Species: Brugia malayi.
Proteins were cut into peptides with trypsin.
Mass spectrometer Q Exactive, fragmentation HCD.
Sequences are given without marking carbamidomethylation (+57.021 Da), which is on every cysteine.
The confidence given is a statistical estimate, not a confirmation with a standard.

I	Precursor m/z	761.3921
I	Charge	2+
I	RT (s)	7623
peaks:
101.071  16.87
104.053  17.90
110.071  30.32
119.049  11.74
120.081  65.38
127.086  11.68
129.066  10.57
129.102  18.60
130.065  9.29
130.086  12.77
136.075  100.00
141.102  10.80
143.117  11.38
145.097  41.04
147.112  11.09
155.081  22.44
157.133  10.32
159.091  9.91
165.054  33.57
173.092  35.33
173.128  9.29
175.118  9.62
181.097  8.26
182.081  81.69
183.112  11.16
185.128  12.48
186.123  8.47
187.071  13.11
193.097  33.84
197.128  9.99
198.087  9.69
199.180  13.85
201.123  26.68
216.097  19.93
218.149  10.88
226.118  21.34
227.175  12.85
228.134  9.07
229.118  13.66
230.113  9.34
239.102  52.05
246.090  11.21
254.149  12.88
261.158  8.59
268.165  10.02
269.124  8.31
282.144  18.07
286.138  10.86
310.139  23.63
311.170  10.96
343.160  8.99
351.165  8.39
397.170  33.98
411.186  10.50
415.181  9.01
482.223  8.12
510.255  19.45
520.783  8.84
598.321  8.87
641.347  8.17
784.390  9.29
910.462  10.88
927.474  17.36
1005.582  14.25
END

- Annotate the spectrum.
  182.08	y1
239.10	y2
310.14	y3
411.19	y4
482.22	y5
187.07	b2
415.18	b4
641.35	b6
927.47	b9
282.14	b3-H2O
397.17	b4-H2O
510.26	b5-H2O
230.11	TAG internal
286.14	GLD internal
136.08	immonium Y

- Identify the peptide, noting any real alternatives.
  EGLDLLNTAIATAGY
Confidence: high, 99%